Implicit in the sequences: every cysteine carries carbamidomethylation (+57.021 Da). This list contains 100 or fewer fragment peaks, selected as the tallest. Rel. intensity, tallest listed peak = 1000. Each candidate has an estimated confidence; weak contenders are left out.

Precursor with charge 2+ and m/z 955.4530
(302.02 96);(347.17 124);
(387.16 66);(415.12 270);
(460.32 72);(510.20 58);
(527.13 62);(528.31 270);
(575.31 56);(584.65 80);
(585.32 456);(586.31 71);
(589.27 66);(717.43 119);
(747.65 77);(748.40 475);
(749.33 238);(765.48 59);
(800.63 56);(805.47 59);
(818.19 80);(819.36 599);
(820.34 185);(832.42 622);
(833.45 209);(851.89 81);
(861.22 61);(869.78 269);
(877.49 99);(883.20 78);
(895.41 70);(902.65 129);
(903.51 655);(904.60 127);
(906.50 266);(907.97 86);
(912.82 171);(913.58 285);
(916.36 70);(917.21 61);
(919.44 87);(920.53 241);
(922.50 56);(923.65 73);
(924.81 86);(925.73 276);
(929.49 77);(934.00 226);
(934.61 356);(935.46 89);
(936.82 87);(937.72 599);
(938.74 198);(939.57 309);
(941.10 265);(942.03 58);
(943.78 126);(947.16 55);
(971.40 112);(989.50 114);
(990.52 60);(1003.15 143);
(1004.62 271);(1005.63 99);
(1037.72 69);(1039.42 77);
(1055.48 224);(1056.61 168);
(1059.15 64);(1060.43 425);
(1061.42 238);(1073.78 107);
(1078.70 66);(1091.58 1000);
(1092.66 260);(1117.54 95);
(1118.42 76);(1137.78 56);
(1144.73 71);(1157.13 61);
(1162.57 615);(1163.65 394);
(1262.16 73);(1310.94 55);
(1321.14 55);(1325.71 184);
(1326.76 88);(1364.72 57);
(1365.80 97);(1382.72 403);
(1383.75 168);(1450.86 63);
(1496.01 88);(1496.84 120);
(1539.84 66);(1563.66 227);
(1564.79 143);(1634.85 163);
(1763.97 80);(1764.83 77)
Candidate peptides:
1. (+43.01)-EEIIGYASTADQELAEK	highly likely, 90%
Formula: C81H128N20O33; Calculated mass: 1908.8953 Da; Share of listed intensity explained: 54%; Cleavages seen: 15 of 16; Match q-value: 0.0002; Source protein: 1-pyrroline-5-carboxylate dehydrogenase (rocA, P39634); Species: Bacillus subtilis; Residues the ladder does not order: E1-E2
Explained peaks: 347.17 = y3 | 460.32 = y4 | 589.27 = y5 | 717.43 = y6 | 832.42 = y7 | 903.51 = y8 | 1004.62 = y9 | 1091.58 = y10 | 1162.57 = y11 | 1325.71 = y12 | 1382.72 = y13 | 302.02 = b2 | 415.12 = b3 | 528.31 = b4 | 585.32 = b5 | 748.40 = b6 | 819.36 = b7 | 906.50 = b8 | 1563.66 = b14 | 1634.85 = b15 | 1763.97 = b16 | 1144.73 = y11-H2O | 1364.72 = y13-H2O | 510.20 = b4-H2O | 989.50 = b9-H2O | 387.16 = a3 | 586.31 = b5 M+1 | 749.33 = b6 M+1 | 820.34 = b7 M+1 | 833.45 = y7 M+1 | 904.60 = y8 M+1 | 1005.63 = y9 M+1 | 1092.66 = y10 M+1 | 1163.65 = y11 M+1 | 1326.76 = y12 M+1 | 1383.75 = y13 M+1 | 1564.79 = b14 M+1 | 1764.83 = b16 M+1

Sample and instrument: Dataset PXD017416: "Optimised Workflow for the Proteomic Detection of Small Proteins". The sample was taken from Bacillus subtilis subsp. subtilis str. 168. Experimental condition: strain: 168 trp+; material: cells; extract: Lys-C digest; method: LTQ Orbitrap Elite, CID. The data were collected using CID fragmentation. Low-resolution MS/MS; allow 0.5 m/z on fragment masses.